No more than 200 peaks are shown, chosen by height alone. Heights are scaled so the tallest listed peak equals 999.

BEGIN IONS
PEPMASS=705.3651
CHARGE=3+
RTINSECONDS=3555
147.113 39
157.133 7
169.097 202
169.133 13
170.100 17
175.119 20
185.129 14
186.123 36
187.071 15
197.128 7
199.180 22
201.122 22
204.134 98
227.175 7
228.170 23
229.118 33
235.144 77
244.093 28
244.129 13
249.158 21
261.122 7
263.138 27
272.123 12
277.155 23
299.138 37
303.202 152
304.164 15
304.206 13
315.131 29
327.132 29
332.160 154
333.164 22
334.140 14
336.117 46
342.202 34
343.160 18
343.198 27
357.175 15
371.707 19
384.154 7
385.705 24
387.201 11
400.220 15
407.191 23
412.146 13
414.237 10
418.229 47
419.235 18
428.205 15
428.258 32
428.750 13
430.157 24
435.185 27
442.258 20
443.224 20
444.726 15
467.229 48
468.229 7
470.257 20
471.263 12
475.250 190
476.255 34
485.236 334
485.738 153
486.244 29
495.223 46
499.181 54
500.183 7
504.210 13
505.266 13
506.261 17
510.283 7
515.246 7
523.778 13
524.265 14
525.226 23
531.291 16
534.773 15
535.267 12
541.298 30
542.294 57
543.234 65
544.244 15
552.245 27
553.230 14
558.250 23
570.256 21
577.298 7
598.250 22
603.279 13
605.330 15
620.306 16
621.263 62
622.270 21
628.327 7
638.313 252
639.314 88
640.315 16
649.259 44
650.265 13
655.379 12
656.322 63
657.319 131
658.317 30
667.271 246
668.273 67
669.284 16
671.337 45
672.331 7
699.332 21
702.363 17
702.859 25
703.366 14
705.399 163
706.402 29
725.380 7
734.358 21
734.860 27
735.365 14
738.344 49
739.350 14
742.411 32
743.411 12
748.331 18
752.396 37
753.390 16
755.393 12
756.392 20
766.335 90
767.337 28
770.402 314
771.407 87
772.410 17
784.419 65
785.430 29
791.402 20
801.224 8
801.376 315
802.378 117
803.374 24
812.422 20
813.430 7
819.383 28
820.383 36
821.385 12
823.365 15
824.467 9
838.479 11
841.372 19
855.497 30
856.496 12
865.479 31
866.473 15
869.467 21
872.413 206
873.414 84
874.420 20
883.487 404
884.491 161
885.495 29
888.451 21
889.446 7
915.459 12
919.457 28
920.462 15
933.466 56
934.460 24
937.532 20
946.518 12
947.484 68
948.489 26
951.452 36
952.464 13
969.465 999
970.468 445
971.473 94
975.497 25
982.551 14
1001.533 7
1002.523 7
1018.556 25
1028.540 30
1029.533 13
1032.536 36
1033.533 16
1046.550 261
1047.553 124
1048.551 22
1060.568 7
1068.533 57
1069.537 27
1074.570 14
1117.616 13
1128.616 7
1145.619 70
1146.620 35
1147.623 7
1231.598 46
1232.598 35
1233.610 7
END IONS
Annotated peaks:
y(9)+: 969.465
y(9)+ iso1: 970.468
b(9)+: 883.487
y(9)++: 485.236
y(7)+: 801.376
b(8)+: 770.402
b(10)+: 1046.550
y(6)+: 638.313
int. PAYYGD: 667.271
y(8)+: 872.413
int. PA: 169.097
y(5)+: 475.250
b(9)+ iso1: 884.491
int. PAY: 332.160
y(9)++ iso1: 485.738
y(3)+: 303.202
b(7)+: 657.319
b(10)+ iso1: 1047.553
y(7)+ iso1: 802.378
y(2)+: 204.134
y(9)+ iso2: 971.473
y(6)+ iso1: 639.314
b(8)+ iso1: 771.407
y(8)+ iso1: 873.414
b(11)+: 1145.619
int. PAYYGD iso1: 668.273
b(6)+: 542.294
y(10)+: 1068.533
int. YYGD: 499.181
y(4)+: 418.229
int. PAYY: 495.223
int. YGD: 336.117
y(11)+: 1231.598
y(1)+: 147.113
int. YY-CO: 299.138
b(8)-H2O+: 752.396
y(2)-H2O+: 186.123
y(9)-H2O+: 951.452
y(11)+ iso1: 1232.598
b(11)+ iso1: 1146.620
int. DLI: 342.202
y(5)+ iso1: 476.255
int. DL: 229.118
a(8)+: 742.411
b(9)-H2O+: 865.479
b(10)-H2O+: 1028.540
a(9)+: 855.497
b(7)+ iso1: 658.317
y(9)++ iso2: 486.244
b(9)+ iso2: 885.495
int. YY: 327.132
int. DAGA: 315.131
int. DAG: 244.093
b(3)+: 343.198
b(6)-NH3++: 263.138
int. PAYYG: 552.245
int. YGDV: 435.185
y(10)+ iso1: 1069.537
a(10)+: 1018.556
b(8)++: 385.705
int. IY: 277.155
b(2)+: 228.170
int. LI-CO: 199.180
int. DL-CO: 201.122
b(10)+ iso2: 1048.551
int. PAY iso1: 333.164
int. IY-CO: 249.158
y(8)+ iso2: 874.420
y(4)+ iso1: 419.235
b(8)+ iso2: 772.410
int. PA iso1: 170.100
y(6)-H2O+: 620.306
y(6)+ iso2: 640.315
int. DA: 187.071
int. GADL: 357.175
y(10)++: 534.773
y(4)-H2O+: 400.220
int. DLIY: 505.266
int. VP-CO: 169.133
y(3)+ iso1: 304.206
int. KD: 244.129
b(10)++: 523.778
a(11)+: 1117.616
int. GDV: 272.123
a(9)+ iso1: 856.496
a(8)+ iso1: 743.411
b(4)+: 414.237
int. LI: 227.175
int. YYGD iso1: 500.183
int. VP: 197.128
y(11)+ iso2: 1233.610
b(11)+ iso2: 1147.623
int. YYG: 384.154
Sequence: VKDAGADLIYVPAYYGDVGK
ID confidence: 0.99
Mods: none; Formula: C98H148N22O30; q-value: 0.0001; Residues the ladder does not order: V1-K2, G5-A6

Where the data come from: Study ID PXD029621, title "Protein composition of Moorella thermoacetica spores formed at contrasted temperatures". organism=Moorella thermoacetica ATCC 39073. Sample conditions: strain: ATCC 39073; material: spores; treatment: sporulation at 55 °C; medium: meat liver agar; extract: total spore protein extract. Digestion: trypsin. Instrument used: Exactive Plus. Fragmentation used: HCD.